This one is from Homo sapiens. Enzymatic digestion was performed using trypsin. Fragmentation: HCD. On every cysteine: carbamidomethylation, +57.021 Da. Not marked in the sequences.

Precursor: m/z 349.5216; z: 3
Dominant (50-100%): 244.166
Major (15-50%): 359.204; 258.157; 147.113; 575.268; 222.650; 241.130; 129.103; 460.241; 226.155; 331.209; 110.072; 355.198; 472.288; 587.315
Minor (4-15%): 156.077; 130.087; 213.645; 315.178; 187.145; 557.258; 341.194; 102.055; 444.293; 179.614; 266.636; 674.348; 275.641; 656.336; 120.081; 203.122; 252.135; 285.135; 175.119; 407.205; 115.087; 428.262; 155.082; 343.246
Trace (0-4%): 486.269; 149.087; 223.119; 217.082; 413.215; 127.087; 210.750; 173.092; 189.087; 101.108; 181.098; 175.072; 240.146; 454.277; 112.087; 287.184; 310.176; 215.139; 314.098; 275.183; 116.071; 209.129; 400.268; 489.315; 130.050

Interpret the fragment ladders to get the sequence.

In neutral form, the 3+ precursor at m/z 349.5216 has a mass of 1045.543 Da.

y ladder from the C-terminus, baseline water + proton = 19.018:
y1 147.113: +128.095 = K
y2 244.166: +97.053 = P
y4 460.241: +216.075 = a gap consistent with D + T, or E + S
y5 575.268: +115.027 = D
Final y -> MH+: 471.28 = an unassigned stretch

b series (read from the N-terminus; start 1.007, a proton):
b2 258.157: +257.150 = a gap consistent with E + K, or R + T
b3 359.204: +101.047 = T
b4 472.288: +113.084 = L/I
b5 587.315: +115.027 = D
b6 674.348: +87.033 = S
From the final b ion to the full peptide (MH+, water subtracted): 354.19 = an unassigned stretch

Joining the ladders at b 674.348 and y 244.166: 129.04 = E

Sequence with mass gaps: [257.150 Da]TLDSEPK. Read L as L or I.

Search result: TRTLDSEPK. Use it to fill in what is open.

The gap of 257.150 is TR, calculated 257.149.
Peptide mass: 1045.540 Da (calculated).

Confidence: high
Fragment matches: y1 +K 147.113, y2 +P 244.166, y4 +SE 460.241, y5 +D 575.268, b2 +TR 258.157, b3 +T 359.204, b4 +L 472.288, b5 +D 587.315, b6 +S 674.348, y1-H2O 129.103, y1-NH3 130.087, y2-H2O 226.155, y3-H2O 355.198, y5-H2O 557.258, b2-H2O 240.146, b2-NH3 241.130, b3-H2O 341.194, b4-H2O 454.277, b6-H2O 656.336, a3 331.209, a4 444.293, internal-TL-CO 187.145, internal-SE-CO 189.087, internal-TL 215.139, internal-SE 217.082, internal-RTLD 486.269, imm. K 101.108, imm. E 102.055, imm. R-NH3 112.087